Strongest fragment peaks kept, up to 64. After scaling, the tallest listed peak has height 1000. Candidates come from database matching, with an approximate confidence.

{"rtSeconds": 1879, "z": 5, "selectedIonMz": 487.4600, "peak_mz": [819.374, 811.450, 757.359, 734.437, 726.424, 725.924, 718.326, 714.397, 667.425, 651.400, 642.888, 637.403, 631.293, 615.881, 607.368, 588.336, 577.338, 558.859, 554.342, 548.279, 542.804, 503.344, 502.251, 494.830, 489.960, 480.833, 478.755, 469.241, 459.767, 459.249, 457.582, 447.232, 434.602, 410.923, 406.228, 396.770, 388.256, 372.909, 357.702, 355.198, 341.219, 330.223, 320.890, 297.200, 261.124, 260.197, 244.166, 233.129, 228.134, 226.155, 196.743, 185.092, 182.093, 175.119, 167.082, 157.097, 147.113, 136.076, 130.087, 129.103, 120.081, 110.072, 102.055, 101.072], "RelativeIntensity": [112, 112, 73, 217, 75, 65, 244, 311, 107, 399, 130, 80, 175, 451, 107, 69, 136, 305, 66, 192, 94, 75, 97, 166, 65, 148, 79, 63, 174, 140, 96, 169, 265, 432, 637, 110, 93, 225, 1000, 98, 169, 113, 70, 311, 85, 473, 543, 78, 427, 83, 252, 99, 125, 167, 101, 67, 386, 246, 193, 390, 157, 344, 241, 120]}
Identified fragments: 147.113 is y1, 244.166 is y2, 502.251 is y4, 631.293 is y5, 718.326 is y6, 819.374 is y7, 396.770 is b6++, 297.200 is b7+++, 494.830 is b8++, 330.223 is b8+++, 558.859 is b9++, 372.909 is b9+++, 615.881 is b10++, 410.923 is b10+++, 651.400 is b11++, 434.602 is b11+++, 129.103 is y1-H2O, 130.087 is y1-NH3, 355.198 is y3-H2O, 226.155 is b3-H2O++, 388.256 is b6-NH3++, 607.368 is b10-NH3++, 642.888 is b11-NH3++, 734.437 is b13-H2O++, 157.097 is int. PS-CO, 167.082 is int. PS-H2O, 185.092 is int. PS, 228.134 is int. VQ, 101.072 is imm Q, 102.055 is imm E
Best match: RRRLPLPVQNAPSETSEEEPK
Chance of being right: 90%
Modifications: none
Formula: C103H173N33O35
Share of listed intensity explained: 52%
Bond coverage: 12 of 20
From protein: Forkhead box protein M1 (FOXM1, Q08050)
Protein's organism: Homo sapiens

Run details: Organism: Homo sapiens. Experimental condition: strain: HEK293; material: cells; fraction: 03. The enzyme used for digestion was trypsin. Fragmentation by HCD.